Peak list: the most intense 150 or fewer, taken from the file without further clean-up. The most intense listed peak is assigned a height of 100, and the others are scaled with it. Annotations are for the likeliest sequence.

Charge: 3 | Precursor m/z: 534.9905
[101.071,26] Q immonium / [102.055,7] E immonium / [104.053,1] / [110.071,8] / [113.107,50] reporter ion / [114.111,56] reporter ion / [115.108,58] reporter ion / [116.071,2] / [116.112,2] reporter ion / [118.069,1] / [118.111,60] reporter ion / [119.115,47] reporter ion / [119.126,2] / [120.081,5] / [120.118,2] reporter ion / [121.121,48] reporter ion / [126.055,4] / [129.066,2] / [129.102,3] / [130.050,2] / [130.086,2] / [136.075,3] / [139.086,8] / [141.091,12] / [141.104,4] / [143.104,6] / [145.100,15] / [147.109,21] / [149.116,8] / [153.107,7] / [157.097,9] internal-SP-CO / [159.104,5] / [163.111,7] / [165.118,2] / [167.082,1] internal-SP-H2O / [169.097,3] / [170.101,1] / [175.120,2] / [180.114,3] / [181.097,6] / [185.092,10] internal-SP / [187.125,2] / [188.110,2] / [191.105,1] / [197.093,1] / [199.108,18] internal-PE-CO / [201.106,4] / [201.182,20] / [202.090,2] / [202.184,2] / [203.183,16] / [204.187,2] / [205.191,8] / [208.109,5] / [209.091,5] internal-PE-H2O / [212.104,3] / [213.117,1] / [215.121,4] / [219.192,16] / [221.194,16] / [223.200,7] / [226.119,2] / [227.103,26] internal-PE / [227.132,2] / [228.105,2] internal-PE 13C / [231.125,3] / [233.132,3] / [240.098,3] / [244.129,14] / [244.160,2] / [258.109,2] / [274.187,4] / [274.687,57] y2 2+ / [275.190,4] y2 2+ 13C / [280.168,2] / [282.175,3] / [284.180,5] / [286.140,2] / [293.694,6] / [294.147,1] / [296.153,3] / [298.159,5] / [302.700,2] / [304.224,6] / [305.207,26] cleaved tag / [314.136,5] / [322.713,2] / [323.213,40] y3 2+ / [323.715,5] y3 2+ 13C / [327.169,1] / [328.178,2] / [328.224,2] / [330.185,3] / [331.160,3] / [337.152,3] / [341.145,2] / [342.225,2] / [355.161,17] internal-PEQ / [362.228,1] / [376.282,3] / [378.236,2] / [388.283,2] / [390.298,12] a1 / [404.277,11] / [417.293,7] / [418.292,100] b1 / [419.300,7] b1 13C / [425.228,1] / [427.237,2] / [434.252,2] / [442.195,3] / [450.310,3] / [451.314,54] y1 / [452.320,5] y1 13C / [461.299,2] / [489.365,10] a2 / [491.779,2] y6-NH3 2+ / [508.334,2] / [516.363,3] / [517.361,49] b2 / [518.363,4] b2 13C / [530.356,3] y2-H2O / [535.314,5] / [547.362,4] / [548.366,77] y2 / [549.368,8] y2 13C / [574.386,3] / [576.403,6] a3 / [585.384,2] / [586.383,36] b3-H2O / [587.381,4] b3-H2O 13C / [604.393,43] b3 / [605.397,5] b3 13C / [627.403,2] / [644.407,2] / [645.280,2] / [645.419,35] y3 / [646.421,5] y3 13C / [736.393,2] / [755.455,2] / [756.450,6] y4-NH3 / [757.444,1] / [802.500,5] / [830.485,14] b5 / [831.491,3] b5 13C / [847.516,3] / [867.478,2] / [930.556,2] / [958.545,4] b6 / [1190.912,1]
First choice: (itraq8)-LVSPEQPPK(itraq8)
Certainty: confident
Mods: an iTRAQ 8-plex tag on the N-terminus and an iTRAQ 8-plex tag on K9 | Molecular formula: C59[13C]14H123N17[15N]2O20 | Matched intensity: 71% | Backbone bonds with an ion: 7 of 8 | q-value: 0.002

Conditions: This sample is of Capra hircus origin. Recorded for this sample: strain: Anhui white goat; material: ovary; itraq mix: prepubertal and pubertal ovaries. The sample was digested using trypsin. Data acquired on Q Exactive HF.